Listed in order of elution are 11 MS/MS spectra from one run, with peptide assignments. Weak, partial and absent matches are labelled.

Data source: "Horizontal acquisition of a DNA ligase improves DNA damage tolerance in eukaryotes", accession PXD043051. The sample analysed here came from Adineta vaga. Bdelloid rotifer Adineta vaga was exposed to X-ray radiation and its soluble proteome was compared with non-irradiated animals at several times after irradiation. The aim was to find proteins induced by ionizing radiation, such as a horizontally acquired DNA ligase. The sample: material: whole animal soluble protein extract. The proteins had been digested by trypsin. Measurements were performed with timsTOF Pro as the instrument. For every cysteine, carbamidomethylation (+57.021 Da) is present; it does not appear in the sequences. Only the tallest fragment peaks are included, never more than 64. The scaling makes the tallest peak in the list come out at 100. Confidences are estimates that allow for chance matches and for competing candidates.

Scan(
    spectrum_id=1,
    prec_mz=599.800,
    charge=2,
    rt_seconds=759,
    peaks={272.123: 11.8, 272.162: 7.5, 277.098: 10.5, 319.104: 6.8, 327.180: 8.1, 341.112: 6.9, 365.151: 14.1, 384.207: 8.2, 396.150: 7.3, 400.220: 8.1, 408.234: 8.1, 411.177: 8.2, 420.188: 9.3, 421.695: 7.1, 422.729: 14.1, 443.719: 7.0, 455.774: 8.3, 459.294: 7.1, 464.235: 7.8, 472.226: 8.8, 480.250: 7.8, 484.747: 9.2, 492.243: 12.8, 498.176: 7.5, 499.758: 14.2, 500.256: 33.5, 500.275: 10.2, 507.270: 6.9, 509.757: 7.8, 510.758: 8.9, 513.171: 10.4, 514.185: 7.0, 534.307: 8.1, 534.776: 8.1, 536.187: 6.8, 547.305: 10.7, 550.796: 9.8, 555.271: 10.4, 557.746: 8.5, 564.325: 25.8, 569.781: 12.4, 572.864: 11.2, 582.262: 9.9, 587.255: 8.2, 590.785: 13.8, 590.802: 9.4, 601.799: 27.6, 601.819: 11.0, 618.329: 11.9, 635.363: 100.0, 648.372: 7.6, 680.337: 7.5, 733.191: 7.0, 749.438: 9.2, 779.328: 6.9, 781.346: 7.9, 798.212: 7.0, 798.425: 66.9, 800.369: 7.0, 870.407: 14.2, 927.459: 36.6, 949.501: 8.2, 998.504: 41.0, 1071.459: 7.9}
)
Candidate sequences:
1. AEAEYAFNRK, 0.90
Assigned peaks:
272.123 b_3
464.235 y_7++
499.758 y_8++
547.305 y_4-NH3
555.271 y_9-H2O++
564.325 y_4
590.785 prec-H2O++
618.329 y_5-NH3
635.363 y_5
798.425 y_6
927.459 y_7
998.504 y_8

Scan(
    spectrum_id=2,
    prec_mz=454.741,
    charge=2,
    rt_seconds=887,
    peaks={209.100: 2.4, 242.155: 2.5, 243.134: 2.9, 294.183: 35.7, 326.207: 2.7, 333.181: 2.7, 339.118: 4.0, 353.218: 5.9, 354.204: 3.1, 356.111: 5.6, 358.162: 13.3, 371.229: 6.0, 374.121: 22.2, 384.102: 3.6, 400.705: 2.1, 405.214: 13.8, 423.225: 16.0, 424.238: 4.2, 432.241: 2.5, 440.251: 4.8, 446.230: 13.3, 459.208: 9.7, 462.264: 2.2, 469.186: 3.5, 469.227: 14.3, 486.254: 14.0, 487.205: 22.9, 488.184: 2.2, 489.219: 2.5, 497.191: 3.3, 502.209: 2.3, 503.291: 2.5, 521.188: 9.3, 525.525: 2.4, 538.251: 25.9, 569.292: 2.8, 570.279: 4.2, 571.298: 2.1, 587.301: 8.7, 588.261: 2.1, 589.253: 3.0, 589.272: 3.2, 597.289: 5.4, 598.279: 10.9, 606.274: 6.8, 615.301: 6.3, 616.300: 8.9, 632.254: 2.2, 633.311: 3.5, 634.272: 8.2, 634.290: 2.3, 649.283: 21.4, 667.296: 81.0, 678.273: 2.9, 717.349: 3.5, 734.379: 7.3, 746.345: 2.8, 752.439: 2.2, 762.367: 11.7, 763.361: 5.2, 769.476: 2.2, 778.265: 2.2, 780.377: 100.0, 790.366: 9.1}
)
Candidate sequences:
1. KLEDEFK, 0.85
2. KIEDEFK, 0.10
Assigned peaks (best match):
243.134 int LE
294.183 y_2
353.218 b_3-H2O
354.204 b_3-NH3
356.111 int EDE-H2O
358.162 int LED
371.229 b_3
374.121 int EDE
405.214 y_3-H2O
423.225 y_3
446.230 prec-NH3++
469.227 b_4-NH3
486.254 b_4
487.205 int LEDE
521.188 int EDEF
538.251 y_4
587.301 a_5
597.289 b_5-H2O
598.279 b_5-NH3
615.301 b_5
649.283 y_5-H2O
667.296 y_5
762.367 b_6
780.377 y_6

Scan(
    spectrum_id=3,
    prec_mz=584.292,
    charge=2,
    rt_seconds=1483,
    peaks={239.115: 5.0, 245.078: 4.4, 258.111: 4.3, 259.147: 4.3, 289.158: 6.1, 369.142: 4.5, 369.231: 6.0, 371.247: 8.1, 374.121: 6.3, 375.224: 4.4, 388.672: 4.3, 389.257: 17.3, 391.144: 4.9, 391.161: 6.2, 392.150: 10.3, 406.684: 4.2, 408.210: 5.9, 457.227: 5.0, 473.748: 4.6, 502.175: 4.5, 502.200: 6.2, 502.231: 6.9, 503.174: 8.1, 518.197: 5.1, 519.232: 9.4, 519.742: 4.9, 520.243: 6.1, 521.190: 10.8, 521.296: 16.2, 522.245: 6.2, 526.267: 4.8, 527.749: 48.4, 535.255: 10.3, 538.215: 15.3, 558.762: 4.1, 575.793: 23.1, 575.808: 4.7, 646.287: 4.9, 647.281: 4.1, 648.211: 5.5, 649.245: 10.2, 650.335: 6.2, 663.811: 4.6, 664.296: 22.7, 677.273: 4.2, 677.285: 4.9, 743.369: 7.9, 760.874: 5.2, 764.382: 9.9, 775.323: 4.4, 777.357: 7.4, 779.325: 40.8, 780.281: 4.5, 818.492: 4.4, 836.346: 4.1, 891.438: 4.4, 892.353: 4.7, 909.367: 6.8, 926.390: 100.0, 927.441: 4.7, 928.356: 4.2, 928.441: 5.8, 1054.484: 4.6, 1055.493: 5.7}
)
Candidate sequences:
1. LKFDEEQMK, 0.90
Assigned peaks:
245.078 int DE
258.111 int EQ
371.247 b_3-H2O
374.121 int DEE
389.257 b_3
502.175 int DEEQ
502.231 b_8-H2O++
519.232 y_8-NH3++
520.243 int KFDE
521.190 int FDEE
527.749 y_8++
535.255 y_4
646.287 y_5-H2O
647.281 y_5-NH3
664.296 y_5
779.325 y_6
909.367 y_7-NH3
926.390 y_7
1054.484 y_8
1055.493 y_8 13C

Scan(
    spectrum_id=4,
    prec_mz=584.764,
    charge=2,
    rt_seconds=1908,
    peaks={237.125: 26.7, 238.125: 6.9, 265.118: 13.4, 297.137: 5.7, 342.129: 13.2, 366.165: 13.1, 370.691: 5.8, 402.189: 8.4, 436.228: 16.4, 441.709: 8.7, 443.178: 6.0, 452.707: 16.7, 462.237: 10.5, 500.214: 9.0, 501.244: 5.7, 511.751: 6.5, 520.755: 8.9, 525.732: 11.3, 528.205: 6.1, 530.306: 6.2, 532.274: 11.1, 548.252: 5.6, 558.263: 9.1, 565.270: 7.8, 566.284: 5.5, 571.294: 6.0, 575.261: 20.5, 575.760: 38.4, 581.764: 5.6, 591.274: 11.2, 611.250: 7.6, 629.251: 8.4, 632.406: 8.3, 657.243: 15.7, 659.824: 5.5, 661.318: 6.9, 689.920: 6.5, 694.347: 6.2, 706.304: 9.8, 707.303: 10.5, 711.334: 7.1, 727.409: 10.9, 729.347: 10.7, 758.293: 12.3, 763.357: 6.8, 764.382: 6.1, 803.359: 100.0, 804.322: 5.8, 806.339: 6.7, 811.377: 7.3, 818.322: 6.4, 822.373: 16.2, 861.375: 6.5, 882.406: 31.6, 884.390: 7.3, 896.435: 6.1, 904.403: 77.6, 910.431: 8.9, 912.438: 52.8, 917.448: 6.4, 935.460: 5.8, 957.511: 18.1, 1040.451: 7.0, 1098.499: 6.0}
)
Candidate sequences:
1. TYTPDEWEK, 0.85
2. other, 0.15
Assigned peaks:
237.125 a_2
265.118 b_2
342.129 int PDE
366.165 b_3
402.189 y_6++
443.178 int TPDE
452.707 y_7++
462.237 y_3
525.732 y_8-NH3++
528.205 int PDEW
575.760 prec-H2O++
591.274 y_4
706.304 y_5
803.359 y_6
904.403 y_7

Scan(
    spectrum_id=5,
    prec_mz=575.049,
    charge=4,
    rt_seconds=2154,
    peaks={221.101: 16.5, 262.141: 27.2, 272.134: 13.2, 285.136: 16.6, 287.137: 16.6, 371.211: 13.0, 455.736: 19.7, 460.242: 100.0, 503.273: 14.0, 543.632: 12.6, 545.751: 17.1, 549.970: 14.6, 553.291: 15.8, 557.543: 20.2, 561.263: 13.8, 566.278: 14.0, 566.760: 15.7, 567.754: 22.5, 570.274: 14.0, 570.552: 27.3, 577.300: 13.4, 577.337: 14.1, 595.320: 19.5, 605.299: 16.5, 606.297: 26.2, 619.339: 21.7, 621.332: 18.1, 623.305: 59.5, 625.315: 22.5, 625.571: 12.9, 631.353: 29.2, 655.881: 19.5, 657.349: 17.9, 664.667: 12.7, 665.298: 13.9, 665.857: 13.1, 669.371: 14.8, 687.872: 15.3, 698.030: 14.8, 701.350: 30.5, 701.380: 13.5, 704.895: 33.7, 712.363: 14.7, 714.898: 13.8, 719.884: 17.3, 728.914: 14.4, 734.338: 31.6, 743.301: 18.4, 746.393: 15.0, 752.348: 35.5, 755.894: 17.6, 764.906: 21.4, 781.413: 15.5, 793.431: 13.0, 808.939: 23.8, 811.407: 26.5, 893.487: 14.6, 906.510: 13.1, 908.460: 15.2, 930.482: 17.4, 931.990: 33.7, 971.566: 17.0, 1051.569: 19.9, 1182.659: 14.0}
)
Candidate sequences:
1. AHTQGSTVIRPLFHEYPTDK, 0.90
Assigned peaks:
262.141 y_2
287.137 int TQG
460.242 y_4
566.278 y_9-H2O++
570.552 prec-H2O++++
605.299 y_5-H2O
623.305 y_5
631.353 b_12++
665.298 b_7-H2O
704.895 b_13++
734.338 y_6-H2O
752.348 y_6
764.906 b_14-NH3++
930.482 y_16++
1051.569 b_10

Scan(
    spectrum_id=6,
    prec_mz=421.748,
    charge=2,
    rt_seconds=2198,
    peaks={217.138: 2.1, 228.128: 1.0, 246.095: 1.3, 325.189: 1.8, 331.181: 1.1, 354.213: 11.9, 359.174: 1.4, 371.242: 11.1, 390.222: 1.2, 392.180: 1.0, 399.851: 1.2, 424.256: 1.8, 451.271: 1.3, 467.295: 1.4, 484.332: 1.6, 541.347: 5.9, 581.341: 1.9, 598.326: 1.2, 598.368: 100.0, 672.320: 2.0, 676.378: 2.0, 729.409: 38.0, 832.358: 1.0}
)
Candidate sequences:
1. LMGGLPVR, 0.95
Assigned peaks:
217.138 a_2
325.189 int GGLP
331.181 a_4
354.213 y_3-NH3
359.174 b_4
371.242 y_3
467.295 y_4-NH3
484.332 y_4
541.347 y_5
581.341 y_6-NH3
598.368 y_6
729.409 y_7

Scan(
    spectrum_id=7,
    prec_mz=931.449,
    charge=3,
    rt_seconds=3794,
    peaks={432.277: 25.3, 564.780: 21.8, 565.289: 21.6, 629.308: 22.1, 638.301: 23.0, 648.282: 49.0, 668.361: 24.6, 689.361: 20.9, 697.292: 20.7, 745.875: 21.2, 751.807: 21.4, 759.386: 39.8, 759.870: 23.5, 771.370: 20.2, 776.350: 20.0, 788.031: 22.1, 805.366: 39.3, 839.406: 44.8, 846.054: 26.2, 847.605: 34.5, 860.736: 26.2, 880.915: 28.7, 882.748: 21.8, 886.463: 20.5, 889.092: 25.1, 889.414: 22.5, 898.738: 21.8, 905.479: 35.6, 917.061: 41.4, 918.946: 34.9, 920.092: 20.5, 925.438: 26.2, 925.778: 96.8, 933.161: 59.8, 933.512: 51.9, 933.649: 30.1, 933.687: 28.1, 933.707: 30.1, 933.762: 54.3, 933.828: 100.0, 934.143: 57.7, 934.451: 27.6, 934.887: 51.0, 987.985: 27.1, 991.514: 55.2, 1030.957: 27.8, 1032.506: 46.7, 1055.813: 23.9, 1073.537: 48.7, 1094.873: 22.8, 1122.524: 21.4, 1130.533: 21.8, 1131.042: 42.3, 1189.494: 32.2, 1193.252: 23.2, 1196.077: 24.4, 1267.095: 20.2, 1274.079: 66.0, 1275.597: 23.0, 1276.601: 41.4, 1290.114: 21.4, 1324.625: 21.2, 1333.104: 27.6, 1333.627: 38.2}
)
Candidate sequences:
1. KSWMDGLTIQDFNQHSEQNTSVVK, 0.90
Assigned peaks:
432.277 y_4
564.780 y_10++
629.308 b_11-H2O++
638.301 b_11++
648.282 b_5
759.870 b_13-H2O++
880.915 y_15++
886.463 y_8-H2O
925.438 prec-H2O+++
925.778 prec-NH3+++
987.985 y_17++
991.514 y_9
1032.506 b_9
1130.533 y_20++
1131.042 y_20++ 13C
1196.077 y_21++
1274.079 b_22++
1275.597 b_11

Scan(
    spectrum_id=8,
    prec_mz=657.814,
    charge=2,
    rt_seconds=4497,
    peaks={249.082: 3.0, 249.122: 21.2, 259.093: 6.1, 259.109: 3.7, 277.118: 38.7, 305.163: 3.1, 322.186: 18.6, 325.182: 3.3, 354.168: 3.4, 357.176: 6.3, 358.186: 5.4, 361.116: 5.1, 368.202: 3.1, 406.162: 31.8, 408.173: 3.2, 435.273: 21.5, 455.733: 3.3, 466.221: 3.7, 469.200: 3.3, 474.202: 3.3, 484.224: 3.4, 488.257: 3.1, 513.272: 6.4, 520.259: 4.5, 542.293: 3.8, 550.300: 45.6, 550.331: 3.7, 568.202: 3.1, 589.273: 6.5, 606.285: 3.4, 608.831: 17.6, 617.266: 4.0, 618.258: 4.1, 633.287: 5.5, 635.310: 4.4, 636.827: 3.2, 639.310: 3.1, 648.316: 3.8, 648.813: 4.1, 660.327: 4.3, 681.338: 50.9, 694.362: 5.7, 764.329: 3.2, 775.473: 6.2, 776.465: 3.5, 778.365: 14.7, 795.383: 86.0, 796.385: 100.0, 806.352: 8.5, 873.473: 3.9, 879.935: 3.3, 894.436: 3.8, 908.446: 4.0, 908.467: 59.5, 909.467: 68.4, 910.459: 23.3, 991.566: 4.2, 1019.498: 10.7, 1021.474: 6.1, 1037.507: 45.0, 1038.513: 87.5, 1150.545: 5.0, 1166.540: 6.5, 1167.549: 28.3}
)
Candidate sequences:
1. FEELNMDLFR picked at isotope +1, 0.90
Assigned peaks:
249.122 a_2
259.093 int EE
259.109 b_2-H2O
277.118 b_2
305.163 y_2-NH3
322.186 y_2
357.176 int ELN
361.116 int NMD
406.162 b_3
435.273 y_3
474.202 int LNMD
550.300 y_4
633.287 b_5
681.338 y_5
764.329 b_6
795.383 y_6
796.385 y_6 13C
908.467 y_7
909.467 y_7 13C
1019.498 y_8-H2O
1037.507 y_8
1038.513 y_8 13C
1166.540 y_9
1167.549 y_9 13C

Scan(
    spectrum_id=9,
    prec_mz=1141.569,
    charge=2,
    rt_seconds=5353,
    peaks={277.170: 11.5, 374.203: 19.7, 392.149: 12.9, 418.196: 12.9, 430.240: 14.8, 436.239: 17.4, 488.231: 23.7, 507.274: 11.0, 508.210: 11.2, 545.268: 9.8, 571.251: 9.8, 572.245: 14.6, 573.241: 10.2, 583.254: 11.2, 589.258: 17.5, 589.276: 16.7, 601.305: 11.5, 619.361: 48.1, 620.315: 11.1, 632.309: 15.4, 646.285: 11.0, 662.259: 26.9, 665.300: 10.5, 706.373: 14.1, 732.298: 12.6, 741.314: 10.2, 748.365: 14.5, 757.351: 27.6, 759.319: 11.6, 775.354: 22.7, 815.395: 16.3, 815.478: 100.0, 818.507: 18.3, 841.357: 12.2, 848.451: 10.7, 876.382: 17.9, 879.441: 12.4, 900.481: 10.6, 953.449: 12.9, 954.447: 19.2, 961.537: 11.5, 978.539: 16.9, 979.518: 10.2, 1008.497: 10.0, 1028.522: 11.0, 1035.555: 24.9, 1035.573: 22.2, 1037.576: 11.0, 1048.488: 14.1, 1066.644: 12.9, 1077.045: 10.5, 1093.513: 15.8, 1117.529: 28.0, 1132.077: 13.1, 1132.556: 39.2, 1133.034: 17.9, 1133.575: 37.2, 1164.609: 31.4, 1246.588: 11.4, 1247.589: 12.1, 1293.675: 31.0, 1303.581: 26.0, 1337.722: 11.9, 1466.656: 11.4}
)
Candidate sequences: no confident match

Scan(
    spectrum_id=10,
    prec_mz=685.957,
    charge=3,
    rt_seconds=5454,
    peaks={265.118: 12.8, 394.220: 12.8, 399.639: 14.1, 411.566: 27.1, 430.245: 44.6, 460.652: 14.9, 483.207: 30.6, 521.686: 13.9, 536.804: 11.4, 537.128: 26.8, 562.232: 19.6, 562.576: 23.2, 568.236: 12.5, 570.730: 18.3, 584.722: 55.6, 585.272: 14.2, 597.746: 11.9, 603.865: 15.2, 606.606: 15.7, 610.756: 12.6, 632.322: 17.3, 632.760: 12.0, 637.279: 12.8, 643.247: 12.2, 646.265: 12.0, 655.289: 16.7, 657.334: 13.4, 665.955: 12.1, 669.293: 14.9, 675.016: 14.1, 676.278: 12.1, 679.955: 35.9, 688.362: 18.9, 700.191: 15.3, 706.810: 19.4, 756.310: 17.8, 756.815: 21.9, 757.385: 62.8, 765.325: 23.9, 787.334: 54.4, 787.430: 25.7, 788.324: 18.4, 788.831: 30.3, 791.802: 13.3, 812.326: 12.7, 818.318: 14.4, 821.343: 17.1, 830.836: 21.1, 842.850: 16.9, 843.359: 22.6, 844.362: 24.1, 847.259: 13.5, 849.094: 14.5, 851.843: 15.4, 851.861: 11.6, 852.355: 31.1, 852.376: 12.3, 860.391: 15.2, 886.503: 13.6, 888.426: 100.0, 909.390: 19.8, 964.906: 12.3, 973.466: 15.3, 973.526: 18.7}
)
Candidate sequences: unassigned

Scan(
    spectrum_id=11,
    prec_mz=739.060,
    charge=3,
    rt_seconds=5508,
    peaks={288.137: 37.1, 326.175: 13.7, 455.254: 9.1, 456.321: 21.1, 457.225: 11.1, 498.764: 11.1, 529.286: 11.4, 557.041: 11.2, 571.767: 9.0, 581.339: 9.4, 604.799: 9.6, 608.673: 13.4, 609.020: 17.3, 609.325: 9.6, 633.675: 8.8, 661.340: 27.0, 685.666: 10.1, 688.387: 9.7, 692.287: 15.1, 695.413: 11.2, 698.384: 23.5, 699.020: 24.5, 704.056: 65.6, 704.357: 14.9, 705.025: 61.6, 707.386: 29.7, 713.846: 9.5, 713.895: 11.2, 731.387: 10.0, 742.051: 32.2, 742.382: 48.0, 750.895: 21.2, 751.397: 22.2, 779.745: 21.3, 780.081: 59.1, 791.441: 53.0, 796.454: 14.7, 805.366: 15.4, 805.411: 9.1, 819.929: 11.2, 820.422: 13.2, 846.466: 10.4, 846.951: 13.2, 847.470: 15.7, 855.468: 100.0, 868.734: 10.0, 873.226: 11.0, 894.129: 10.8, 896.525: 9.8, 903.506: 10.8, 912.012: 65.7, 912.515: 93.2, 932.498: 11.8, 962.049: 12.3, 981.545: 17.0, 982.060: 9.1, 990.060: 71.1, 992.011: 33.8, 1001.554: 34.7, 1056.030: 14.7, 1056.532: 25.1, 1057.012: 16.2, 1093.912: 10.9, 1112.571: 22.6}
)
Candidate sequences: no reliable match